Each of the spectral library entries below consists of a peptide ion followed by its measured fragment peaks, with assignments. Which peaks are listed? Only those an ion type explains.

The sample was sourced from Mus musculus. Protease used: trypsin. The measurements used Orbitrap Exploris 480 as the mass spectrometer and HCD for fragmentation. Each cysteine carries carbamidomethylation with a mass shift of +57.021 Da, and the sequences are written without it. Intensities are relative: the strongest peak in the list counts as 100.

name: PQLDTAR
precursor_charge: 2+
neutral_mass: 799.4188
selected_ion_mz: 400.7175
peak_mz: [158.093, 175.119, 198.124, 226.119, 343.186, 347.203, 392.204, 462.232, 575.315, 685.365, 686.349, 703.375]
I: [6, 19, 22, 59, 10, 35, 28, 27, 100, 10, 34, 84]
assignment: ["y1-17", "y1", "a2", "b2", "y6-18^2", "y3", "parent-17^2", "y4", "y5", "y6-18", "y6-17", "y6"]
Conf.: secure, 99%

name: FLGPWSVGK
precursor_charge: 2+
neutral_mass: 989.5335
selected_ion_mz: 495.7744
peak_mz: [120.081, 129.102, 130.087, 147.113, 159.092, 204.135, 233.165, 261.161, 303.202, 337.188, 341.163, 365.698, 390.236, 576.314, 673.369, 730.390, 843.473]
I: [100, 15, 5, 19, 17, 8, 79, 15, 5, 9, 4, 6, 13, 8, 14, 82, 13]
assignment: ["imm(F)", "y1-18", "y1-17", "y1", "imm(W)", "y2", "a2", "b2", "y3", "y6^2", "internal-GPW", "y7^2", "y4", "y5", "y6", "y7", "y8"]
Conf.: secure, 99%

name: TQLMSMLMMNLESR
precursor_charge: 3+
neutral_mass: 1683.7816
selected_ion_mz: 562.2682
peak_mz: [230.114, 245.131, 262.151, 343.197, 391.194, 504.275, 543.259, 618.322, 674.304, 692.313, 732.328, 749.361, 805.388, 880.402, 918.428, 993.479]
I: [35, 10, 32, 18, 33, 25, 29, 84, 16, 19, 19, 100, 15, 53, 13, 20]
assignment: ["b2", "internal-LM", "y2", "b3", "y3", "y4", "b5-18", "y5", "b6-18", "b6", "y6-17", "y6", "b7", "y7", "b8-18", "y8"]
Conf.: secure, 99%